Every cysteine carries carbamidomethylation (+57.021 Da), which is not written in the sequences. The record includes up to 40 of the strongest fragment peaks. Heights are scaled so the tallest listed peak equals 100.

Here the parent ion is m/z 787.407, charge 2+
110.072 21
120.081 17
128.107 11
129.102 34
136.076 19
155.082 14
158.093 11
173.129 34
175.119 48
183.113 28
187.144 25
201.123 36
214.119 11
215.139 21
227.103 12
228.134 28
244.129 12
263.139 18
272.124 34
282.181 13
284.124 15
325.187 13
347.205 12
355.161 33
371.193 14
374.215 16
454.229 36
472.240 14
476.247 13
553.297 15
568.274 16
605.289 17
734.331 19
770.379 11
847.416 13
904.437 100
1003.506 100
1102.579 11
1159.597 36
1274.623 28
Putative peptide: VTVDGVVGLEEETAR
Estimated probability: 99%
Formula: C66H112N18O26; Monoisotopic mass: 1572.7995 Da; Share of listed intensity explained: 64%; Cleavages seen: 12 of 14
Fragment assignments:
y1-NH3 158.093
a2 173.129
y1 175.119
b2-H2O 183.113
b2 201.123
internal-VDG 272.124
b3-H2O 282.181
y3 347.205
internal-VDGV 371.193
b5-H2O 454.229
b5 472.240
y4 476.247
b6-H2O 553.297
y5 605.289
y6 734.331
y7 847.416
y8 904.437
y9 1003.506
y10 1102.579
y11 1159.597
y12 1274.623

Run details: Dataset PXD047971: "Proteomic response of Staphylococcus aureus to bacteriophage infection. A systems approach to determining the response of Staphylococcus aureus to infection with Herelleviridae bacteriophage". The sample under study is from Staphylococcus aureus. Digestion was done with trypsin. The data come from Q Exactive HF.